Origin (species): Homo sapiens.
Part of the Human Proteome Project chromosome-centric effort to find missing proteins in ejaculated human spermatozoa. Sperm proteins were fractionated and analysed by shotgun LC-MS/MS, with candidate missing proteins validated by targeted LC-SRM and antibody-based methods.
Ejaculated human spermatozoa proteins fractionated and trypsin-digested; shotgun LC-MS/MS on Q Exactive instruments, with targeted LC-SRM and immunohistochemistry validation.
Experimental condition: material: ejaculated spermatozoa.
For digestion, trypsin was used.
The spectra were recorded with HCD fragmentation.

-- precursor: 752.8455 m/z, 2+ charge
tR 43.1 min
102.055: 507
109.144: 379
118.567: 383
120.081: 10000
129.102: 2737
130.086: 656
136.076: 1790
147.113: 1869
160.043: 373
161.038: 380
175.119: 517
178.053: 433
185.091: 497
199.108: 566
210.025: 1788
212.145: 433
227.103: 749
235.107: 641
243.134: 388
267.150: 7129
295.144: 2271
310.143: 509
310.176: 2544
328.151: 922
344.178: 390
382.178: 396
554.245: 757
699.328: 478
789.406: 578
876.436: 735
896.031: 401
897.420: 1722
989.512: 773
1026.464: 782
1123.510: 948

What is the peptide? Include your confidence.
FFSPETLEEDYK [99%]

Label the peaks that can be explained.
102.06  immonium E
120.08  immonium F
129.10  y1-H2O
130.09  y1-NH3
136.08  immonium Y
147.11  y1
185.09  int. SP
199.11  int. PE-CO
227.10  int. PE
235.11  int. FS
243.13  int. LE
267.15  a2
295.14  b2
310.18  y2
328.15  int. PET
382.18  b3
554.25  y4
897.42  y7
1026.46  y8
1123.51  y9

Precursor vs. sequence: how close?
The calculated m/z comes out at 752.8457, for an error of -0.3 ppm.

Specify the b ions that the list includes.
b2 and b3.

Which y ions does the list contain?
y1, y2, y4, y7, y8 and y9.

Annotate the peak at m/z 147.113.
Identity of m/z 147.113: y1 - the last residue (K), charge 1+.